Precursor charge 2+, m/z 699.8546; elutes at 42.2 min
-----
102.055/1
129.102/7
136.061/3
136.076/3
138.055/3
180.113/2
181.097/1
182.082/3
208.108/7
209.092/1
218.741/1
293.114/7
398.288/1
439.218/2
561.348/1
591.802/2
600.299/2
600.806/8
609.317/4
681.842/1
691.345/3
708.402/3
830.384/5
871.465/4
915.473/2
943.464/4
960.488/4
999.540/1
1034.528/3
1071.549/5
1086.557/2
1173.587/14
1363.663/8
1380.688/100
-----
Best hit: QPSSQYRIKEY, almost certain, 99%
PTMs: none
Precursor mass error: +0.5 ppm
Matched intensity: 38%
Protein: FERM domain-containing protein 4A (FRMD4A, Q9P2Q2)
Organism: Homo sapiens
Precursor neutral mass: 1397.695 Da
Peaks accounted for:
E immonium 102.055
Y immonium 136.076
y1 182.082
b2-H2O 208.108
b2-NH3 209.092
y2-H2O 293.114
int. RIK 398.288
y3 439.218
int. YRIK 561.348
b10-NH3++ 600.806
b10++ 609.317
prec-NH3++ 691.345
y5 708.402
b7-NH3 830.384
y6 871.465
b8-NH3 943.464
b8 960.488
b9-NH3 1071.549
y8 1086.557
y9 1173.587

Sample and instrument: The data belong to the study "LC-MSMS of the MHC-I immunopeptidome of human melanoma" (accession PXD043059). The sample was obtained from Homo sapiens. Conditions of this sample: extract: MHC class I immunoprecipitated peptides. The experiment did not involve protease digestion of the sample. The measurements were made on orbitrap.